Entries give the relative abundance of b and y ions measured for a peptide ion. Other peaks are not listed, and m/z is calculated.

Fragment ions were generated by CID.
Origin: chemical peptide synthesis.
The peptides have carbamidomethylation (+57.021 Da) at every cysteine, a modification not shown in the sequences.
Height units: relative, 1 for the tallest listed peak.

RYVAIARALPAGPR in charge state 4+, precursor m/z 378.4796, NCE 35
BEGIN PEAKS
165.100:0.02 y3++
245.642:0.03 b4++
249.145:0.49 y5++
272.172:0.11 y2+
301.184:0.07 b8+++
302.184:0.02 b5++
320.172:0.02 b2+
329.193:0.37 y3+
337.703:0.01 b6++
338.878:0.33 b9+++
341.206:0.04 y7++
364.893:0.02 y11+++
371.229:0.01 b10+++
394.908:0.11 b11+++
400.230:0.22 y4+
413.916:0.10 b12+++
419.240:0.08 b3+
451.272:0.27 b8++
452.270:0.12 y13+++
454.775:0.24 y9++
490.277:0.11 b4+
497.283:0.19 y5+
507.814:1.00 b9++
511.317:0.15 y10++
546.835:0.05 y11++
591.859:0.07 b11++
620.370:0.02 b12++
END PEAKS

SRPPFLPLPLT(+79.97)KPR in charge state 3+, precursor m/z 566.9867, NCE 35
BEGIN PEAKS
171.100:0.02 b3++
175.119:0.02 y1+
244.140:0.12 b2+
272.172:0.09 y2+
291.144:0.02 y4++
293.161:0.01 b5++
341.193:0.05 b3+
347.686:0.54 y5++
349.703:0.19 b6++
396.212:0.93 y6++
398.229:1.00 b7++
400.267:0.15 y3+
438.246:0.05 b4+
452.754:0.37 y7++
454.771:0.62 b8++
501.281:0.68 y8++
503.298:0.16 b9++
557.823:0.56 y9++
559.840:0.06 b10++
581.281:0.04 y4+
585.314:0.35 b5+
631.357:0.03 y10++
650.347:0.02 b11++
679.883:0.18 y11++
694.365:0.21 y5+
698.398:0.79 b6+
714.394:0.05 b12++
728.410:0.21 y12++
762.921:0.03 b13++
791.418:0.79 y6+
795.451:0.04 b7+
806.460:0.03 y13++
904.502:0.07 y7+
908.535:0.50 b8+
1001.554:0.11 y8+
1005.588:0.02 b9+
END PEAKS

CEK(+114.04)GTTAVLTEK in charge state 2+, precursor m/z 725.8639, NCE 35
BEGIN PEAKS
276.155:0.06 y2+
290.081:0.06 b2+
377.203:0.29 y3+
381.224:0.01 y7++
460.258:0.01 y9++
481.224:0.01 b8++
490.287:0.38 y4+
532.218:0.45 b3+
581.327:0.33 y10++
588.290:0.04 b10++
589.356:0.26 y5+
645.849:0.03 y11++
652.811:0.05 b11++
660.393:0.49 y6+
690.288:0.14 b5+
761.440:0.24 y7+
791.335:0.11 b6+
862.488:0.25 y8+
919.509:1.00 y9+
961.441:0.15 b8+
1074.525:0.13 b9+
1161.647:0.22 y10+
1175.573:0.06 b10+
1304.615:0.09 b11+
END PEAKS

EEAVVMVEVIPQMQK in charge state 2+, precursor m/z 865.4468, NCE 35
BEGIN PEAKS
330.130:0.02 b3+
406.212:0.03 y3+
429.198:0.04 b4+
528.266:0.03 b5+
534.270:0.01 y4+
631.323:1.00 y5+
659.307:0.07 b6+
700.886:0.03 y12++
736.404:0.01 y13++
744.407:0.26 y6+
758.375:0.10 b7+
800.925:0.02 y14++
843.476:0.18 y7+
887.418:0.08 b8+
972.518:0.22 y8+
986.486:0.23 b9+
1071.587:0.13 y9+
1099.570:0.59 b10+
1196.623:0.01 b11+
1202.627:0.15 y10+
1301.696:0.10 y11+
1324.682:0.02 b12+
1400.764:0.01 y12+
1455.722:0.02 b13+
1583.781:0.02 b14+
END PEAKS

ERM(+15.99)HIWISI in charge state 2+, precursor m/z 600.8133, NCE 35
BEGIN PEAKS
219.134:0.05 y2+
332.218:0.04 y3+
342.168:0.03 b5++
433.186:0.04 b3+
435.208:0.38 b6++
491.750:1.00 b7++
518.297:0.09 y4+
535.266:0.45 b8++
536.292:0.04 y8++
570.245:0.08 b4+
631.381:0.01 y5+
683.329:0.27 b5+
869.409:0.15 b6+
982.493:0.08 b7+
1069.525:0.01 b8+
END PEAKS

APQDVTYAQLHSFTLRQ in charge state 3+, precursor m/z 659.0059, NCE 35
BEGIN PEAKS
412.183:0.12 b4+
416.262:0.04 y3+
444.738:0.11 y7++
501.280:0.05 y8++
511.251:0.16 b5+
517.309:0.05 y4+
565.309:0.07 y9++
600.828:0.20 y10++
612.299:0.14 b6+
664.378:0.09 y5+
682.359:0.21 y11++
732.883:0.70 y12++
751.410:0.25 y6+
775.362:0.04 b7+
782.418:0.48 y13++
839.931:1.00 y14++
846.399:0.02 b8+
888.469:0.16 y7+
903.960:0.77 y15++
914.971:0.12 b16++
952.487:0.02 y16++
974.458:0.04 b9+
1001.553:0.04 y8+
1087.542:0.04 b10+
1129.611:0.02 y9+
1200.648:0.02 y10+
END PEAKS

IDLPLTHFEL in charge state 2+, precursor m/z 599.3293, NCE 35
BEGIN PEAKS
229.118:0.17 b2+
261.145:0.01 y2+
342.202:0.21 b3+
408.213:0.02 y3+
428.732:0.08 y7++
439.255:0.04 b4+
469.261:0.03 b8++
485.274:0.56 y8++
533.782:0.68 b9++
542.787:0.02 y9++
545.272:0.09 y4+
552.339:0.08 b5+
646.320:0.09 y5+
653.387:0.03 b6+
759.404:0.07 y6+
790.446:0.04 b7+
856.456:1.00 y7+
937.514:0.06 b8+
969.540:0.23 y8+
1066.557:0.24 b9+
1084.567:0.04 y9+
END PEAKS

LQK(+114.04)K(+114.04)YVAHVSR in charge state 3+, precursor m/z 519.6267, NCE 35
BEGIN PEAKS
175.119:0.02 y1+
242.150:0.12 b2+
242.648:0.03 b3++
249.643:0.10 y4++
262.151:0.05 y2+
285.161:0.04 y5++
334.696:0.03 y6++
361.219:0.10 y3+
363.716:0.03 b4++
416.227:0.06 y7++
445.248:0.03 b5++
484.288:0.15 b3+
494.782:0.21 b6++
498.278:0.38 y4+
530.301:0.01 b7++
537.296:0.17 y8++
569.315:0.31 y5+
598.830:0.11 b8++
648.365:0.10 b9++
658.365:1.00 y9++
668.384:0.09 y6+
691.881:0.02 b10++
722.394:0.28 y10++
726.426:0.04 b4+
831.447:0.03 y7+
889.489:0.02 b5+
988.557:0.01 b6+
1059.595:0.02 b7+
END PEAKS

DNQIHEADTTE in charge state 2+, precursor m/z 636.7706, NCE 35
BEGIN PEAKS
230.077:0.02 b2+
249.108:0.31 y2+
350.156:0.10 y3+
358.136:0.08 b3+
462.196:0.03 b8++
465.183:0.13 y4+
471.220:0.10 b4+
512.720:0.18 b9++
522.236:0.08 y9++
536.220:0.13 y5+
563.244:1.00 b10++
579.257:0.11 y10++
608.279:0.10 b5+
665.262:0.03 y6+
737.321:0.06 b6+
802.321:0.23 y7+
808.358:0.35 b7+
915.405:0.13 y8+
923.385:0.42 b8+
1024.433:0.65 b9+
1043.464:0.06 y9+
1125.481:0.40 b10+
END PEAKS

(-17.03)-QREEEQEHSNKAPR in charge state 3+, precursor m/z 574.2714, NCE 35
BEGIN PEAKS
175.119:0.02 y1+
268.140:0.03 b2+
272.172:0.05 y2+
328.138:0.01 b5++
336.693:0.04 y6++
343.209:0.09 y3+
397.183:0.04 b3+
405.222:0.25 y7++
469.744:0.02 y8++
471.304:0.07 y4+
525.218:0.33 b8++
526.226:0.27 b4+
533.773:0.11 y9++
568.734:1.00 b9++
585.347:0.14 y5+
598.294:0.04 y10++
625.755:0.07 b10++
655.268:0.15 b5+
662.816:0.02 y11++
672.379:0.30 y6+
689.803:0.07 b11++
725.321:0.02 b12++
727.337:0.05 y12++
773.848:0.02 b13++
783.327:0.14 b6+
809.438:0.05 y7+
912.369:0.27 b7+
938.480:0.02 y8+
1049.428:0.04 b8+
END PEAKS

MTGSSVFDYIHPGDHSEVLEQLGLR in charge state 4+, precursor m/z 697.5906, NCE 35
BEGIN PEAKS
233.095:0.03 b2+
345.224:0.03 y3+
458.309:0.02 y4+
563.249:0.01 b6+
586.367:0.03 y5+
620.933:0.02 b17+++
640.852:0.01 y11++
653.956:0.04 b18+++
655.006:0.04 y17+++
715.410:0.04 y6+
734.665:0.01 b20+++
742.371:0.12 y19+++
775.402:0.16 y14++
777.351:0.02 b21+++
804.405:0.09 y21+++
815.046:0.02 b22+++
825.345:0.01 b8+
828.494:0.04 y7+
833.415:0.05 y22+++
834.053:0.02 b23+++
843.932:0.03 y15++
852.422:1.00 y23+++
886.105:0.42 y24+++
900.474:0.02 y16++
927.562:0.01 y8+
980.431:0.02 b18++
982.005:0.03 y17++
1039.519:0.02 y18++
1113.053:0.05 y19++
1165.523:0.02 b21++
END PEAKS

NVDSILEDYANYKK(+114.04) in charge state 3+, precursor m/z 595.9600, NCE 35
BEGIN PEAKS
214.119:0.07 b2+
389.251:0.01 y2+
450.732:0.01 y6++
508.246:0.02 y7++
529.262:0.02 b5+
552.314:0.02 y3+
572.767:0.03 y8++
629.309:0.15 y9++
642.346:0.01 b6+
666.357:0.04 y4+
685.851:0.04 y10++
729.367:0.11 y11++
737.394:0.02 y5+
763.362:0.03 b13++
771.388:0.02 b7+
786.881:1.00 y12++
836.415:0.07 y13++
886.415:0.02 b8+
900.457:0.01 y6+
1015.484:0.02 y7+
END PEAKS

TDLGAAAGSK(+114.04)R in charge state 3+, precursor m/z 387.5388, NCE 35
BEGIN PEAKS
175.119:0.03 y1+
217.082:0.51 b2+
252.648:0.06 y3++
281.159:0.17 y4++
316.677:0.20 y5++
330.166:0.10 b3+
352.196:0.18 y6++
387.714:0.01 y7++
416.225:1.00 y8++
458.225:0.04 b5+
472.767:0.76 y9++
504.289:0.11 y3+
529.262:0.12 b6+
530.281:0.34 y10++
561.310:0.47 y4+
600.299:0.02 b7+
632.347:0.15 y5+
657.320:0.01 b8+
703.385:0.05 y6+
END PEAKS

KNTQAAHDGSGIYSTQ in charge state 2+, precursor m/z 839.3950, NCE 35
BEGIN PEAKS
248.124:0.05 y2+
335.156:0.05 y3+
344.193:0.02 b3+
462.220:0.05 b9++
472.251:0.03 b4+
498.219:0.19 y4+
534.247:0.02 b11++
543.289:0.06 b5+
568.254:0.02 y11++
590.789:0.19 b12++
611.304:0.02 y5+
614.326:0.18 b6+
667.802:0.06 y13++
668.325:0.03 y6+
672.321:0.68 b13++
715.837:0.34 b14++
718.326:0.01 y14++
751.385:0.29 b7+
755.357:0.02 y7+
766.360:1.00 b15++
775.348:0.08 y15++
812.378:0.39 y8+
866.411:0.46 b8+
923.433:0.06 b9+
927.405:0.12 y9+
1010.465:0.14 b10+
1064.464:0.33 y10+
1067.486:0.06 b11+
1135.501:0.23 y11+
1180.571:0.64 b12+
1206.539:0.13 y12+
1334.597:0.03 y13+
1343.634:0.30 b13+
1430.666:0.10 b14+
1435.645:0.06 y14+
1531.714:0.05 b15+
1549.688:0.04 y15+
END PEAKS